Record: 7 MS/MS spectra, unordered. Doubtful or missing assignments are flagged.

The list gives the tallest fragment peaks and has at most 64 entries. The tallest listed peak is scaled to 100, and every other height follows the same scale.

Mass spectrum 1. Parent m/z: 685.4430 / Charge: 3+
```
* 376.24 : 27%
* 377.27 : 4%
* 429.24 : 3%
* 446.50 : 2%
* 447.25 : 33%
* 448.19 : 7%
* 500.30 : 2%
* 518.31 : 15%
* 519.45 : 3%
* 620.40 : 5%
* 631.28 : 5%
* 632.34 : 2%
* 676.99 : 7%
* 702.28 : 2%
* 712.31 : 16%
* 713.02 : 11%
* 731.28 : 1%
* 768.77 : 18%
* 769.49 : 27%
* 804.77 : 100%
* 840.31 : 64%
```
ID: [TMT6plex]-QIFIPILQGLALAAK[TMT6plex]
Match confidence: 90%
PTMs: a TMT 6/10/11-plex tag on the N-terminus and a TMT 6/10/11-plex tag on K15
Explained intensity: 91%
Measured neutral mass: 2053.307 Da
Order not shown by the fragments: Q1-I4, P5-G9
Peak annotations:
```
* 376.24 : 27% = y1
* 377.27 : 4% = y1 iso1
* 429.24 : 3% = y2-18
* 446.50 : 2% = unassigned
* 447.25 : 33% = y2
* 448.19 : 7% = y2 iso1
* 500.30 : 2% = unassigned
* 518.31 : 15% = y3
* 519.45 : 3% = y3 iso1
* 620.40 : 5% = b9^2
* 631.28 : 5% = y4
* 632.34 : 2% = y4 iso1
* 676.99 : 7% = b10^2
* 702.28 : 2% = y5
* 712.31 : 16% = b11^2
* 713.02 : 11% = unassigned
* 731.28 : 1% = b4
* 768.77 : 18% = unassigned
* 769.49 : 27% = b12^2
* 804.77 : 100% = b13^2
* 840.31 : 64% = b14^2
```

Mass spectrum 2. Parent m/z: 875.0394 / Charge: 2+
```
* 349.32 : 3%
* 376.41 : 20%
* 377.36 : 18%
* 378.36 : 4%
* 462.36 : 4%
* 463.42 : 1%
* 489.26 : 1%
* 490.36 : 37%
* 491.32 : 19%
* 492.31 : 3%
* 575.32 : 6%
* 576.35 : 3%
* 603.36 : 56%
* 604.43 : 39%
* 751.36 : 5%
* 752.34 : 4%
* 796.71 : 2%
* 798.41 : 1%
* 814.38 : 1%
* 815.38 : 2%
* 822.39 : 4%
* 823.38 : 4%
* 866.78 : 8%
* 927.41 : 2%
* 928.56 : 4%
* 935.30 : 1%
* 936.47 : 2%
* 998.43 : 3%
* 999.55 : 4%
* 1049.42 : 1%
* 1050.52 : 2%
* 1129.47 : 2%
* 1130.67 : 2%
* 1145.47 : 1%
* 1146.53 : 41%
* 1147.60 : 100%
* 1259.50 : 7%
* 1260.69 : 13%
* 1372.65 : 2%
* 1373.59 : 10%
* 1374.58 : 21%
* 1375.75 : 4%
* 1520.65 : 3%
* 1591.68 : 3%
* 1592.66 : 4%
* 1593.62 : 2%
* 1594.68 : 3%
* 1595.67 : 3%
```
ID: [TMT6plex]-FLIPNLAFIDK[TMT6plex]
Match confidence: 99%
PTMs: a TMT 6/10/11-plex tag on the N-terminus and a TMT 6/10/11-plex tag on K11
Explained intensity: 40%
Measured neutral mass: 1748.064 Da
Order not shown by the fragments: F1-L2, P4-N5, F8-D10
Peak annotations:
```
* 349.32 : 3% = a1
* 376.41 : 20% = y1
* 377.36 : 18% = unassigned
* 378.36 : 4% = unassigned
* 462.36 : 4% = a2
* 463.42 : 1% = unassigned
* 489.26 : 1% = unassigned
* 490.36 : 37% = b2
* 491.32 : 19% = unassigned
* 492.31 : 3% = unassigned
* 575.32 : 6% = a3
* 576.35 : 3% = unassigned
* 603.36 : 56% = b3
* 604.43 : 39% = unassigned
* 751.36 : 5% = y4
* 752.34 : 4% = unassigned
* 796.71 : 2% = unassigned
* 798.41 : 1% = unassigned
* 814.38 : 1% = b5
* 815.38 : 2% = unassigned
* 822.39 : 4% = y5
* 823.38 : 4% = unassigned
* 866.78 : 8% = unassigned
* 927.41 : 2% = b6
* 928.56 : 4% = unassigned
* 935.30 : 1% = unassigned
* 936.47 : 2% = unassigned
* 998.43 : 3% = b7
* 999.55 : 4% = unassigned
* 1049.42 : 1% = unassigned
* 1050.52 : 2% = unassigned
* 1129.47 : 2% = unassigned
* 1130.67 : 2% = unassigned
* 1145.47 : 1% = unassigned
* 1146.53 : 41% = y8
* 1147.60 : 100% = unassigned
* 1259.50 : 7% = unassigned
* 1260.69 : 13% = unassigned
* 1372.65 : 2% = unassigned
* 1373.59 : 10% = b10
* 1374.58 : 21% = unassigned
* 1375.75 : 4% = unassigned
* 1520.65 : 3% = unassigned
* 1591.68 : 3% = unassigned
* 1592.66 : 4% = unassigned
* 1593.62 : 2% = unassigned
* 1594.68 : 3% = unassigned
* 1595.67 : 3% = unassigned
```

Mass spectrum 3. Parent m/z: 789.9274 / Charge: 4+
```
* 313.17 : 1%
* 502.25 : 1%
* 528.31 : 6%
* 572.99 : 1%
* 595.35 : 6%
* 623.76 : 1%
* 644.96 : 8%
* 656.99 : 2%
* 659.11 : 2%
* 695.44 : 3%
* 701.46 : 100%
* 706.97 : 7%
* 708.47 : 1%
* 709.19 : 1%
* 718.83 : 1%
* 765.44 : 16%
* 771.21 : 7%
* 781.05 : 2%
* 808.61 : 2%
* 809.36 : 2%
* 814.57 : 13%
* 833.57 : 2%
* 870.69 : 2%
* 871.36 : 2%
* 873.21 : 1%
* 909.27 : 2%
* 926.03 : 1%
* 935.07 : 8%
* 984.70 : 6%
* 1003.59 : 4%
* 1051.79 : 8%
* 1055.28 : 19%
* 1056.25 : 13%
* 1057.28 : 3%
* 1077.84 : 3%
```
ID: [TMT6plex]-AVMEQSGAWVQLSQK[TMT6plex]PEGINLQER
Match confidence: 90%
PTMs: a TMT 6/10/11-plex tag on the N-terminus and a TMT 6/10/11-plex tag on K15
Explained intensity: 77%
Measured neutral mass: 3155.680 Da
Order not shown by the fragments: A1-A8, Q11-L12, S13-Q14, P16-R24
Peak annotations:
```
* 313.17 : 1% = unassigned
* 502.25 : 1% = unassigned
* 528.31 : 6% = unassigned
* 572.99 : 1% = unassigned
* 595.35 : 6% = b9^2
* 623.76 : 1% = unassigned
* 644.96 : 8% = unassigned
* 656.99 : 2% = unassigned
* 659.11 : 2% = unassigned
* 695.44 : 3% = unassigned
* 701.46 : 100% = b15^3
* 706.97 : 7% = y10^2
* 708.47 : 1% = unassigned
* 709.19 : 1% = unassigned
* 718.83 : 1% = unassigned
* 765.44 : 16% = b12^2
* 771.21 : 7% = unassigned
* 781.05 : 2% = unassigned
* 808.61 : 2% = unassigned
* 809.36 : 2% = unassigned
* 814.57 : 13% = y12^2
* 833.57 : 2% = unassigned
* 870.69 : 2% = unassigned
* 871.36 : 2% = unassigned
* 873.21 : 1% = unassigned
* 909.27 : 2% = unassigned
* 926.03 : 1% = unassigned
* 935.07 : 8% = y14^2
* 984.70 : 6% = y15^2
* 1003.59 : 4% = unassigned
* 1051.79 : 8% = b15^2
* 1055.28 : 19% = y9
* 1056.25 : 13% = y9 iso1
* 1057.28 : 3% = unassigned
* 1077.84 : 3% = y16^2
```

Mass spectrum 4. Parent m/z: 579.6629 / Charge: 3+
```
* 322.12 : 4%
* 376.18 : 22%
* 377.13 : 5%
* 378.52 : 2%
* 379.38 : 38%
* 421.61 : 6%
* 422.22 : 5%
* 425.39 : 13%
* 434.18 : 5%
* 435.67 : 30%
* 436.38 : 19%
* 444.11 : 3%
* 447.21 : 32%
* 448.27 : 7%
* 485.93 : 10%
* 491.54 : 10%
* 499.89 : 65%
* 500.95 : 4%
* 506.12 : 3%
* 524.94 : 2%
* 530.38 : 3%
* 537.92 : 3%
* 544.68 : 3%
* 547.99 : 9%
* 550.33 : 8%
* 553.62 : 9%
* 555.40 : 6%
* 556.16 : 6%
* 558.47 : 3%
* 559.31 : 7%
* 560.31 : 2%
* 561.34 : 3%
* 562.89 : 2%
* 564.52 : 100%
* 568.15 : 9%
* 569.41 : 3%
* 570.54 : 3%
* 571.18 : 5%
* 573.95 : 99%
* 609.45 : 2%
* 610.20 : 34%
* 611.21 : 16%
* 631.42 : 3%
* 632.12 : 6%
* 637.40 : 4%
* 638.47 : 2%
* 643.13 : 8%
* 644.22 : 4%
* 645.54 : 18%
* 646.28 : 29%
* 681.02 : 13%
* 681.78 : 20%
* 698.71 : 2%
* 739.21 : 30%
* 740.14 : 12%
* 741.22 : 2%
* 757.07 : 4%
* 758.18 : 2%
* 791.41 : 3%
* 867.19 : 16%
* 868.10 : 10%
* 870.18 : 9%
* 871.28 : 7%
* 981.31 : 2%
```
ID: [TMT6plex]-LYHNLQEYAK[TMT6plex]
Match confidence: 99%
PTMs: a TMT 6/10/11-plex tag on the N-terminus and a TMT 6/10/11-plex tag on K10
Explained intensity: 61%
Measured neutral mass: 1735.967 Da
Order not shown by the fragments: L1-Y2
Peak annotations:
```
* 322.12 : 4% = unassigned
* 376.18 : 22% = y1
* 377.13 : 5% = y1 iso1
* 378.52 : 2% = unassigned
* 379.38 : 38% = b4^2
* 421.61 : 6% = unassigned
* 422.22 : 5% = unassigned
* 425.39 : 13% = unassigned
* 434.18 : 5% = y5^2
* 435.67 : 30% = b5^2
* 436.38 : 19% = unassigned
* 444.11 : 3% = unassigned
* 447.21 : 32% = y2
* 448.27 : 7% = y2 iso1
* 485.93 : 10% = unassigned
* 491.54 : 10% = unassigned
* 499.89 : 65% = b6^2
* 500.95 : 4% = unassigned
* 506.12 : 3% = b2
* 524.94 : 2% = unassigned
* 530.38 : 3% = unassigned
* 537.92 : 3% = unassigned
* 544.68 : 3% = unassigned
* 547.99 : 9% = y7^2
* 550.33 : 8% = unassigned
* 553.62 : 9% = unassigned
* 555.40 : 6% = unassigned
* 556.16 : 6% = unassigned
* 558.47 : 3% = unassigned
* 559.31 : 7% = unassigned
* 560.31 : 2% = unassigned
* 561.34 : 3% = unassigned
* 562.89 : 2% = unassigned
* 564.52 : 100% = b7^2
* 568.15 : 9% = unassigned
* 569.41 : 3% = unassigned
* 570.54 : 3% = unassigned
* 571.18 : 5% = unassigned
* 573.95 : 99% = unassigned
* 609.45 : 2% = unassigned
* 610.20 : 34% = y3
* 611.21 : 16% = y3 iso1
* 631.42 : 3% = unassigned
* 632.12 : 6% = unassigned
* 637.40 : 4% = unassigned
* 638.47 : 2% = unassigned
* 643.13 : 8% = b3
* 644.22 : 4% = b3 iso1
* 645.54 : 18% = unassigned
* 646.28 : 29% = b8^2
* 681.02 : 13% = unassigned
* 681.78 : 20% = b9^2
* 698.71 : 2% = unassigned
* 739.21 : 30% = y4
* 740.14 : 12% = y4 iso1
* 741.22 : 2% = unassigned
* 757.07 : 4% = unassigned
* 758.18 : 2% = unassigned
* 791.41 : 3% = unassigned
* 867.19 : 16% = y5
* 868.10 : 10% = y5 iso1
* 870.18 : 9% = b5
* 871.28 : 7% = unassigned
* 981.31 : 2% = unassigned
```

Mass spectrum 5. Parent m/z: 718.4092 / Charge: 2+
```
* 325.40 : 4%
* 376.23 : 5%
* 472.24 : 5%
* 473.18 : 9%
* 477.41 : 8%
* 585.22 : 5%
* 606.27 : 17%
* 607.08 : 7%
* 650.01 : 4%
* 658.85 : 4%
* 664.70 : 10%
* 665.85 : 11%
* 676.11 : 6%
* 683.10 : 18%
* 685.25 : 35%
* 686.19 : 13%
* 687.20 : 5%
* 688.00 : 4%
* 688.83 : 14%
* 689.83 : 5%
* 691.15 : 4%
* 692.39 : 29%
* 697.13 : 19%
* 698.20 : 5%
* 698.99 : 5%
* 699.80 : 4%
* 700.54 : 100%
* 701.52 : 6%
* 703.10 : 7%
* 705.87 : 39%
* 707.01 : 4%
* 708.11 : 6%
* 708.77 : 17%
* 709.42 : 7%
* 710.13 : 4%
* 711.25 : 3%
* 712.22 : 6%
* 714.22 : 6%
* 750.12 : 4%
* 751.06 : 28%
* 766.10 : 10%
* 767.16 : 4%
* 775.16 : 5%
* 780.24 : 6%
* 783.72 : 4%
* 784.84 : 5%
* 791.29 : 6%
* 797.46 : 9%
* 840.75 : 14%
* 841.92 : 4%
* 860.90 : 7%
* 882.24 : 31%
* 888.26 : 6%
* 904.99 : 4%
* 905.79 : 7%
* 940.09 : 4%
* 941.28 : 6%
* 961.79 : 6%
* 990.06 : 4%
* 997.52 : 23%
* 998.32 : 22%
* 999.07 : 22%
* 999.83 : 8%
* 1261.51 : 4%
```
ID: [TMT6plex]-TGTFDLGQVIR
Match confidence: 60%
Measured neutral mass: 1434.804 Da
Peak annotations:
```
* 325.40 : 4% = unassigned
* 376.23 : 5% = unassigned
* 472.24 : 5% = unassigned
* 473.18 : 9% = unassigned
* 477.41 : 8% = unassigned
* 585.22 : 5% = unassigned
* 606.27 : 17% = unassigned
* 607.08 : 7% = unassigned
* 650.01 : 4% = unassigned
* 658.85 : 4% = unassigned
* 664.70 : 10% = unassigned
* 665.85 : 11% = unassigned
* 676.11 : 6% = unassigned
* 683.10 : 18% = unassigned
* 685.25 : 35% = y6
* 686.19 : 13% = y6 iso1
* 687.20 : 5% = unassigned
* 688.00 : 4% = unassigned
* 688.83 : 14% = unassigned
* 689.83 : 5% = unassigned
* 691.15 : 4% = unassigned
* 692.39 : 29% = unassigned
* 697.13 : 19% = unassigned
* 698.20 : 5% = unassigned
* 698.99 : 5% = unassigned
* 699.80 : 4% = unassigned
* 700.54 : 100% = unassigned
* 701.52 : 6% = unassigned
* 703.10 : 7% = unassigned
* 705.87 : 39% = unassigned
* 707.01 : 4% = unassigned
* 708.11 : 6% = unassigned
* 708.77 : 17% = unassigned
* 709.42 : 7% = parent-18^2
* 710.13 : 4% = unassigned
* 711.25 : 3% = unassigned
* 712.22 : 6% = unassigned
* 714.22 : 6% = unassigned
* 750.12 : 4% = unassigned
* 751.06 : 28% = unassigned
* 766.10 : 10% = unassigned
* 767.16 : 4% = unassigned
* 775.16 : 5% = unassigned
* 780.24 : 6% = unassigned
* 783.72 : 4% = unassigned
* 784.84 : 5% = unassigned
* 791.29 : 6% = unassigned
* 797.46 : 9% = unassigned
* 840.75 : 14% = unassigned
* 841.92 : 4% = unassigned
* 860.90 : 7% = unassigned
* 882.24 : 31% = unassigned
* 888.26 : 6% = unassigned
* 904.99 : 4% = unassigned
* 905.79 : 7% = unassigned
* 940.09 : 4% = unassigned
* 941.28 : 6% = unassigned
* 961.79 : 6% = unassigned
* 990.06 : 4% = unassigned
* 997.52 : 23% = unassigned
* 998.32 : 22% = unassigned
* 999.07 : 22% = unassigned
* 999.83 : 8% = unassigned
* 1261.51 : 4% = b10
```

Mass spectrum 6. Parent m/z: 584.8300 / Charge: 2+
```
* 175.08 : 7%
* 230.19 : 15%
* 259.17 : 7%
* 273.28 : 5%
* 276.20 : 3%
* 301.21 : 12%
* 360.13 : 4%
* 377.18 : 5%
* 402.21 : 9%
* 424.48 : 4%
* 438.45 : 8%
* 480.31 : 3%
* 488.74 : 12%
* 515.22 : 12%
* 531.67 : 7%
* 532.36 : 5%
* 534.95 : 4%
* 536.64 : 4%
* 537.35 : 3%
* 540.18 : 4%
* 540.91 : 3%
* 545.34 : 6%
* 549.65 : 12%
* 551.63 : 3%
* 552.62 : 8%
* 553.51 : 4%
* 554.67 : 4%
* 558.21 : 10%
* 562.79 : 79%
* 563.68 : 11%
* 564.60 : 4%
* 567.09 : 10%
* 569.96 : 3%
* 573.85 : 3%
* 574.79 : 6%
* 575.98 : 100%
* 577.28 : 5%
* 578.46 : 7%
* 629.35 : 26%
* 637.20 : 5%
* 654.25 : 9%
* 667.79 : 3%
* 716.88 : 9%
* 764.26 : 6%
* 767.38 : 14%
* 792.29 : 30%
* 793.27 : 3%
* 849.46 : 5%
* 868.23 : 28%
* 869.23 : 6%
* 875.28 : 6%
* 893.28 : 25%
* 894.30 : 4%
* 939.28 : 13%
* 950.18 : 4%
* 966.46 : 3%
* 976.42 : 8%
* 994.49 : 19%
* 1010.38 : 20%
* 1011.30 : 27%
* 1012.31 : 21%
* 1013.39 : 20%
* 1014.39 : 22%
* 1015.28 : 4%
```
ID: [TMT6plex]-ATLNYTTR
Match confidence: 99%
PTMs: a TMT 6/10/11-plex tag on the N-terminus
Explained intensity: 38%
Measured neutral mass: 1167.645 Da
Order not shown by the fragments: none
Peak annotations:
```
* 175.08 : 7% = y1
* 230.19 : 15% = unassigned
* 259.17 : 7% = y2-17
* 273.28 : 5% = a1
* 276.20 : 3% = y2
* 301.21 : 12% = b1
* 360.13 : 4% = y3-17
* 377.18 : 5% = y3
* 402.21 : 9% = b2
* 424.48 : 4% = unassigned
* 438.45 : 8% = unassigned
* 480.31 : 3% = unassigned
* 488.74 : 12% = unassigned
* 515.22 : 12% = b3
* 531.67 : 7% = unassigned
* 532.36 : 5% = unassigned
* 534.95 : 4% = unassigned
* 536.64 : 4% = unassigned
* 537.35 : 3% = unassigned
* 540.18 : 4% = y4
* 540.91 : 3% = unassigned
* 545.34 : 6% = unassigned
* 549.65 : 12% = unassigned
* 551.63 : 3% = unassigned
* 552.62 : 8% = unassigned
* 553.51 : 4% = unassigned
* 554.67 : 4% = unassigned
* 558.21 : 10% = unassigned
* 562.79 : 79% = unassigned
* 563.68 : 11% = unassigned
* 564.60 : 4% = unassigned
* 567.09 : 10% = unassigned
* 569.96 : 3% = unassigned
* 573.85 : 3% = unassigned
* 574.79 : 6% = unassigned
* 575.98 : 100% = parent-18^2
* 577.28 : 5% = unassigned
* 578.46 : 7% = unassigned
* 629.35 : 26% = b4
* 637.20 : 5% = y5-17
* 654.25 : 9% = y5
* 667.79 : 3% = unassigned
* 716.88 : 9% = unassigned
* 764.26 : 6% = unassigned
* 767.38 : 14% = y6
* 792.29 : 30% = b5
* 793.27 : 3% = b5 iso1
* 849.46 : 5% = unassigned
* 868.23 : 28% = unassigned
* 869.23 : 6% = unassigned
* 875.28 : 6% = unassigned
* 893.28 : 25% = unassigned
* 894.30 : 4% = unassigned
* 939.28 : 13% = unassigned
* 950.18 : 4% = unassigned
* 966.46 : 3% = a7
* 976.42 : 8% = b7-18
* 994.49 : 19% = b7
* 1010.38 : 20% = unassigned
* 1011.30 : 27% = unassigned
* 1012.31 : 21% = unassigned
* 1013.39 : 20% = unassigned
* 1014.39 : 22% = unassigned
* 1015.28 : 4% = unassigned
```

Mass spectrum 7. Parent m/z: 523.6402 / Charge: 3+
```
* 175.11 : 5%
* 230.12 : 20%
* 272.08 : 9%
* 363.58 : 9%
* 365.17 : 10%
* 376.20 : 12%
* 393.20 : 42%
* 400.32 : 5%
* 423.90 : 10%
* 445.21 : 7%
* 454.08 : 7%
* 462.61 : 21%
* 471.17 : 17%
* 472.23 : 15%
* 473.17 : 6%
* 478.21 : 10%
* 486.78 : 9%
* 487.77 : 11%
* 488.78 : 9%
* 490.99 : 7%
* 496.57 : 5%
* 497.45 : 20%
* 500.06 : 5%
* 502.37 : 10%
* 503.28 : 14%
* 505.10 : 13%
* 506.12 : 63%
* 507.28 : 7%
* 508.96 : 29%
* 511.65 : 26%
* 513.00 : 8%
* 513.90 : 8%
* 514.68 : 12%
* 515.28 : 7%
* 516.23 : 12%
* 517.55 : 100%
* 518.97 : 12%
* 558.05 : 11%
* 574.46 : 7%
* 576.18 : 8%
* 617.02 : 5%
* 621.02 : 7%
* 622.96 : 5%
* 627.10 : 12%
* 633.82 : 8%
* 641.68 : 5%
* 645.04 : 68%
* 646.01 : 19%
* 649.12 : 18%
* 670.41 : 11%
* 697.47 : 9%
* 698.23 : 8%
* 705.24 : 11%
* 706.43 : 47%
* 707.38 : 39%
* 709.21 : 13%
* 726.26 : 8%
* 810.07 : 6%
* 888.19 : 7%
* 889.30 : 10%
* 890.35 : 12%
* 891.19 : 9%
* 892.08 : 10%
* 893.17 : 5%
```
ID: [TMT6plex]-GLASSPTGGALRPR
Match confidence: 98%
PTMs: a TMT 6/10/11-plex tag on the N-terminus
Explained intensity: 38%
Measured neutral mass: 1567.899 Da
Order not shown by the fragments: L2-A3, P6-T7, G8-A10, L11-R12, P13-R14
Peak annotations:
```
* 175.11 : 5% = unassigned
* 230.12 : 20% = unassigned
* 272.08 : 9% = y2
* 363.58 : 9% = y7^2
* 365.17 : 10% = unassigned
* 376.20 : 12% = unassigned
* 393.20 : 42% = unassigned
* 400.32 : 5% = unassigned
* 423.90 : 10% = unassigned
* 445.21 : 7% = unassigned
* 454.08 : 7% = unassigned
* 462.61 : 21% = y9^2
* 471.17 : 17% = b3
* 472.23 : 15% = unassigned
* 473.17 : 6% = unassigned
* 478.21 : 10% = unassigned
* 486.78 : 9% = unassigned
* 487.77 : 11% = unassigned
* 488.78 : 9% = unassigned
* 490.99 : 7% = unassigned
* 496.57 : 5% = unassigned
* 497.45 : 20% = unassigned
* 500.06 : 5% = unassigned
* 502.37 : 10% = unassigned
* 503.28 : 14% = unassigned
* 505.10 : 13% = unassigned
* 506.12 : 63% = y10^2
* 507.28 : 7% = unassigned
* 508.96 : 29% = unassigned
* 511.65 : 26% = unassigned
* 513.00 : 8% = unassigned
* 513.90 : 8% = unassigned
* 514.68 : 12% = b10^2
* 515.28 : 7% = unassigned
* 516.23 : 12% = unassigned
* 517.55 : 100% = parent-18^3
* 518.97 : 12% = unassigned
* 558.05 : 11% = b4
* 574.46 : 7% = unassigned
* 576.18 : 8% = unassigned
* 617.02 : 5% = unassigned
* 621.02 : 7% = unassigned
* 622.96 : 5% = unassigned
* 627.10 : 12% = b5-18
* 633.82 : 8% = unassigned
* 641.68 : 5% = y13^2
* 645.04 : 68% = b5
* 646.01 : 19% = b5 iso1
* 649.12 : 18% = b12^2
* 670.41 : 11% = unassigned
* 697.47 : 9% = unassigned
* 698.23 : 8% = unassigned
* 705.24 : 11% = unassigned
* 706.43 : 47% = unassigned
* 707.38 : 39% = unassigned
* 709.21 : 13% = unassigned
* 726.26 : 8% = y7
* 810.07 : 6% = unassigned
* 888.19 : 7% = unassigned
* 889.30 : 10% = unassigned
* 890.35 : 12% = unassigned
* 891.19 : 9% = unassigned
* 892.08 : 10% = unassigned
* 893.17 : 5% = unassigned
```

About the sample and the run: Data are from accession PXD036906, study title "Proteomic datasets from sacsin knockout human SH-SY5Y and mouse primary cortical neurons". The sample comes from Mus musculus. Digestion protease: trypsin. Precursors were fragmented using CID. Fragment m/z values are accurate only to about 0.5.